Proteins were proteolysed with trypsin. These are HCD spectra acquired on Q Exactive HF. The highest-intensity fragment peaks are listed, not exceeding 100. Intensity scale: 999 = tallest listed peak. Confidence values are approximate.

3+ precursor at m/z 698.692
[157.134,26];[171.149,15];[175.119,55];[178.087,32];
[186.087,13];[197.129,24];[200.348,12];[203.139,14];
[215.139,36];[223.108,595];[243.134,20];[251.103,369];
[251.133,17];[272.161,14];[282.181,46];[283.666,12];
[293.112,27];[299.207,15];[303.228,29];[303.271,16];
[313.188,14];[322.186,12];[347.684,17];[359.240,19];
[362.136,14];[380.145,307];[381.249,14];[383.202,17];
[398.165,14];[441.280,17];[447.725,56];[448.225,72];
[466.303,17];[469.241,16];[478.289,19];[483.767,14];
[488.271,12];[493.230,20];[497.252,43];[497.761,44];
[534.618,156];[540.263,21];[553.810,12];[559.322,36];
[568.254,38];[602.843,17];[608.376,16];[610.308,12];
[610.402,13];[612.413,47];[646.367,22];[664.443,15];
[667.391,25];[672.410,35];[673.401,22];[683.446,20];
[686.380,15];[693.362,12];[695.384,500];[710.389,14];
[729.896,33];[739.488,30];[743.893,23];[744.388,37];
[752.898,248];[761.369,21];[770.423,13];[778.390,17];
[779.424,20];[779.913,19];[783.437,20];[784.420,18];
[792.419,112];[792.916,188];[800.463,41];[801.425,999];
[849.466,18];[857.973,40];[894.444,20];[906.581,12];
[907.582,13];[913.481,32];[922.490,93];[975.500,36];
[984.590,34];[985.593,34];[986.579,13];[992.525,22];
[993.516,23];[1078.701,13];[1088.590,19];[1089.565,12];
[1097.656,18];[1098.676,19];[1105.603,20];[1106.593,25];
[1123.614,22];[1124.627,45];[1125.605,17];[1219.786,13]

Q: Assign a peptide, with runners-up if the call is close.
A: {"SYELPDGQVITIGNERFR": "confident, 99%"}

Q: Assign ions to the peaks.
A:
175.119: y1 +R
322.186: y2 +F
478.289: y3 +R
778.390: y6 +GNE
992.525: y8 +TI
1105.603: y9 +I
602.843: y10++ +V
695.384: y12++ +GQ
752.898: y13++ +D
801.425: y14++ +P
857.973: y15++ +L
922.490: y16++ +E
251.103: b2 +SY
380.145: b3 +E
493.230: b4 +L
761.369: y6-NH3
975.500: y8-NH3
1088.590: y9-NH3
686.380: y12-H2O++
743.893: y13-H2O++
744.388: y13-NH3++
792.419: y14-H2O++
792.916: y14-NH3++
913.481: y16-H2O++
362.136: b3-H2O
223.108: a2
186.087: int(GQ)
197.129: int(IT-H2O)
215.139: int(IT)
243.134: int(EL)
272.161: int(TIG)
293.112: int(YE)
398.165: int(PDGQ)

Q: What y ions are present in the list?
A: y1, y2, y3, y6, y8, y9, y10, y12, y13, y14, y15 and y16.

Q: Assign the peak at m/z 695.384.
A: m/z 695.384 is labelled y12++, which refers to the last 12 residues (GQVITIGNERFR), charge 2+.

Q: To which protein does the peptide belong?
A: Actin, cytoplasmic 2 (ACTG1, P63261), residues 239 to 256; number of other genes with the same peptide: 9.

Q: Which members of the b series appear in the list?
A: b2, b3 and b4.